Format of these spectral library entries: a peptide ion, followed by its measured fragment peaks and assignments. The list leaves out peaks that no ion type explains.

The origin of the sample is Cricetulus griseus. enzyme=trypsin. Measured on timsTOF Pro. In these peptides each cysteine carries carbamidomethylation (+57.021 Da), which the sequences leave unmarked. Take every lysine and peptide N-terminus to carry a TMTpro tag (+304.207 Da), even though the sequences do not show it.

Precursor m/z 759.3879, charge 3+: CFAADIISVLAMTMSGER
120.082 50 imm(F)
158.093 12 y1-17
465.250 7 b1
579.258 6 y5
612.307 8 b2
680.301 11 y6
683.347 21 b3
811.339 33 y7
869.413 100 b5
882.380 31 y8
982.496 21 b6
995.465 26 y9
1181.566 16 y11
Certainty: high